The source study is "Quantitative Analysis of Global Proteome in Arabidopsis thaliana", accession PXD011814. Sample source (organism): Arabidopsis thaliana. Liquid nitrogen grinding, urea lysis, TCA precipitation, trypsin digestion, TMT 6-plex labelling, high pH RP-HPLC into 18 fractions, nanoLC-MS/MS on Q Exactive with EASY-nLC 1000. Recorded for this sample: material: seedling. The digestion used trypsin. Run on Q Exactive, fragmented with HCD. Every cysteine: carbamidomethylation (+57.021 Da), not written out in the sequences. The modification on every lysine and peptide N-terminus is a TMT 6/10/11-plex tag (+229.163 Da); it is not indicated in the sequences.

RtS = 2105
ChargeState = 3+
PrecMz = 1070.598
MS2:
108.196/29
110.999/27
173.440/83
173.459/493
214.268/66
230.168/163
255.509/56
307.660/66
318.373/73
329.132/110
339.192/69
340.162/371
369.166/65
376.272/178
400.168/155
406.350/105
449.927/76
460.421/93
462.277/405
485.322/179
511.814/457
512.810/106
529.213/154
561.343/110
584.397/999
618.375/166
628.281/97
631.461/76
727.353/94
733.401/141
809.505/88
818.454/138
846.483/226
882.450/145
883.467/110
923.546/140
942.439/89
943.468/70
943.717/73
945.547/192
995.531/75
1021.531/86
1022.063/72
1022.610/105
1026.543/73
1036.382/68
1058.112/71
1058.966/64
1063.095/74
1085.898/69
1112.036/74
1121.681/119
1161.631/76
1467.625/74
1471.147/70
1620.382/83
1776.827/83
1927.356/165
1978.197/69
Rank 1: LAAVPQNVVVLTPDNFDEIVLDQNK [0.99]
PTMs: only the fixed ones; Molecular formula: C139[13C]8H239N33[15N]2O44; Share of listed intensity explained: 39%; Bonds covered: 12 of 24; Measured neutral mass: 3208.772 Da; Order taken from the database: L1-A3, P5-Q6, L11-I19, Q23-N24
Explained peaks:
230.168	cleaved tag
340.162	int(PQN)
376.272	y1
485.322	b3
584.397	b4
618.375	y3
733.401	y4
809.505	b6
846.483	y5
923.546	b7
945.547	y6
995.531	y15^2
1022.610	b8
1121.681	b9